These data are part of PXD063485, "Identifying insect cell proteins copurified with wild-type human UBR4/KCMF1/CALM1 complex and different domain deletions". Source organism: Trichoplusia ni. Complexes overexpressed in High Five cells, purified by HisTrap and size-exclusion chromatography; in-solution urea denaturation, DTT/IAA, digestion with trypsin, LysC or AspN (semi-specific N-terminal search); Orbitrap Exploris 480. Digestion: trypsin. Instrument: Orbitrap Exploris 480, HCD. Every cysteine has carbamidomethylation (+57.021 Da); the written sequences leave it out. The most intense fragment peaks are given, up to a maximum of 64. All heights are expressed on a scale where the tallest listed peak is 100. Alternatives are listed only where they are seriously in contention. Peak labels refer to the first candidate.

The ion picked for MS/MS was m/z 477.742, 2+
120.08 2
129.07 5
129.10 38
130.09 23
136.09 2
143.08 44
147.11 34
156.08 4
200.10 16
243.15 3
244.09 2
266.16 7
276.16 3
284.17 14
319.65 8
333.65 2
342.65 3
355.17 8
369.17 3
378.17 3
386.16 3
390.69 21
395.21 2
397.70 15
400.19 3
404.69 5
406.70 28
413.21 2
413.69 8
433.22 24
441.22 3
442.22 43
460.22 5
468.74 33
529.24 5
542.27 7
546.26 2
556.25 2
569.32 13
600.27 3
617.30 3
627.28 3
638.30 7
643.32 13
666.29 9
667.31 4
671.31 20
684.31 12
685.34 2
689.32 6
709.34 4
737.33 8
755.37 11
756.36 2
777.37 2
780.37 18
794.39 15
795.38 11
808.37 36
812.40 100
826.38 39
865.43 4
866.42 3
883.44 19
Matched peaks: 129.07 is int(AG), 129.10 is y1-H2O, 130.09 is y1-NH3, 143.08 is b2, 147.11 is y1, 200.10 is b3, 244.09 is int(GAD), 266.16 is y2-H2O, 276.16 is y4-H2O++, 284.17 is y2, 386.16 is b5, 395.21 is y3-H2O, 397.70 is y7-H2O++, 400.19 is int(GADR), 404.69 is b8++, 406.70 is y7++, 433.22 is y8-H2O++, 442.22 is y8++, 468.74 is parent-H2O++, 542.27 is b6, 569.32 is y4, 643.32 is a7, 667.31 is y5-NH3, 671.31 is b7, 755.37 is y6, 780.37 is a8, 794.39 is y7-H2O, 795.38 is y7-NH3, 808.37 is b8, 812.40 is y7, 865.43 is y8-H2O, 866.42 is y8-NH3, 883.44 is y8
Putative peptide: AAGADREHK
Estimated confidence: near certain
Formula: C38H63N15O14; Bond coverage: 7 of 8; Source protein: Ankyrin repeat domain-containing protein 17 isoform X1 (LOC113496677, A0A7E5VUF2); Location: 384-392; Precursor neutral mass: 953.469 Da